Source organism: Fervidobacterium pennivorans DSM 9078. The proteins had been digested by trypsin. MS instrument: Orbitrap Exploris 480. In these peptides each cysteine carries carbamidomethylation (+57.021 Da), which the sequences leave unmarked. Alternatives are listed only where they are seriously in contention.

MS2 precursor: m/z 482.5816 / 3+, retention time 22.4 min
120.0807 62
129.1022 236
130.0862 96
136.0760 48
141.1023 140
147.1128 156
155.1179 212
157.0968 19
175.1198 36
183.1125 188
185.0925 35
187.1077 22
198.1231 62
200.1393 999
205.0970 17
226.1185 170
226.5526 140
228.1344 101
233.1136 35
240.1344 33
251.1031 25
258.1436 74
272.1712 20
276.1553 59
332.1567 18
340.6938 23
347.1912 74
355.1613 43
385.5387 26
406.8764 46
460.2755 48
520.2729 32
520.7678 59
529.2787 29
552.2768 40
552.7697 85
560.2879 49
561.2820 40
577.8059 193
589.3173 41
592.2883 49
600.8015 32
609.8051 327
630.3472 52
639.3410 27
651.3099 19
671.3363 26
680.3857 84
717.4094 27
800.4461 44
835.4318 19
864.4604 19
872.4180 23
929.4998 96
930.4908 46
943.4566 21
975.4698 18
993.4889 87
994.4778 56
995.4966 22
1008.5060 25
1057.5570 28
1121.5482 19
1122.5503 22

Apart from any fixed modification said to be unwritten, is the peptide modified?
Yes, specifically oxidation on M6.

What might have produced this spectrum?
NIPQEM(+15.99)KELAEK
Reliability: 99%

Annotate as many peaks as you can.
y1+ (147.1128), y2+ (276.1553), y3+ (347.1912), y4+ (460.2755), y5+ (589.3173), y6+ (717.4094), y8+ (993.4889), y9+ (1121.5482), y9++ (561.2820), y10++ (609.8051), b2+ (228.1344), y1-H2O+ (129.1022), y1-NH3+ (130.0862), y2-H2O+ (258.1436), y7-CH4SO+ (800.4461), y8-H2O+ (975.4698), y9-CH4SO+ (1057.5570), y9-CH4SO++ (529.2787), y9-H2O++ (552.2768), y9-NH3++ (552.7697), y10-CH4SO++ (577.8059), y10-H2O++ (600.8015), a2+ (200.1393), int(PQ-CO) (198.1231), int(PQ) (226.1185), int(PQE) (355.1613), y9+ isotope (1122.5503)

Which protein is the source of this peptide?
Uncharacterized protein (Ferpe_0829, H9UBQ2), residues 58 to 69.

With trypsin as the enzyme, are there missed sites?
Cleavage did not occur after K7; the total is 1.